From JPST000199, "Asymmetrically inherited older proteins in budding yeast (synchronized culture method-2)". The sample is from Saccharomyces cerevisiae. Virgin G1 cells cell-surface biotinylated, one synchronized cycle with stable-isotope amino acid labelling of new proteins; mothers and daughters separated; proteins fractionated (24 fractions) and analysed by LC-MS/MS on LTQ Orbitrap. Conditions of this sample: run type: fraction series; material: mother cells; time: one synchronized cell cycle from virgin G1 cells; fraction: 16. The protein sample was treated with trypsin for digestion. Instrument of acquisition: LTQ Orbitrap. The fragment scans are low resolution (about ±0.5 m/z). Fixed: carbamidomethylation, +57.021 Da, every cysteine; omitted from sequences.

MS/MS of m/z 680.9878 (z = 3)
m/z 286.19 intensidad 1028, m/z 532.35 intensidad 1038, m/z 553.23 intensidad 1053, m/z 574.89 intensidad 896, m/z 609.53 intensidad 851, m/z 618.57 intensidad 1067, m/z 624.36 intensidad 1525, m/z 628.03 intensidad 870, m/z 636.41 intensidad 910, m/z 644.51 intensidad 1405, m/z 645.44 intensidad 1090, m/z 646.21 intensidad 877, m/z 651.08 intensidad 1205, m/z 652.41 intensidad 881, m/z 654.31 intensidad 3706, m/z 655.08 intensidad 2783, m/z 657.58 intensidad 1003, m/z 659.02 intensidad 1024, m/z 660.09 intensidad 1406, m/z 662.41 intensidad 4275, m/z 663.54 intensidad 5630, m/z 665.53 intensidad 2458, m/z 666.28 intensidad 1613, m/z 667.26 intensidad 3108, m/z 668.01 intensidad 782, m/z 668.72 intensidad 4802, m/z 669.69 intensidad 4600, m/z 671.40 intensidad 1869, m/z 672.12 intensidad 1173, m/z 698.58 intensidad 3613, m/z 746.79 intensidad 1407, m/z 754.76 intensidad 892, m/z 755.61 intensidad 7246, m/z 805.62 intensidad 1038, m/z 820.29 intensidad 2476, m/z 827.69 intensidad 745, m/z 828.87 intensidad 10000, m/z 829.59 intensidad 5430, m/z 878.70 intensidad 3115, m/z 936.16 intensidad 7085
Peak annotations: {"574.89": "y11²⁺", "698.58": "y13²⁺", "755.61": "y14²⁺", "828.87": "y15²⁺", "553.23": "y15³⁺", "878.70": "y16²⁺", "936.16": "y17²⁺", "662.41": "y18³⁺", "286.19": "b3", "532.35": "b5", "663.54": "b13²⁺"}
Hits:
1) GIDVFNSCNSSSGTHPLSR(+6.02) | very likely
Error: -0.5 ppm | Intensity explained: 46% | Cleavages seen: 8 of 18 | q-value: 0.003 | Source protein: Genetic interactor of prohibitins 3, mitochondrial (GEP3, Q08622) | Residues: 386-404 | Order taken from the database: S7-C8, N9-G13, T14-R19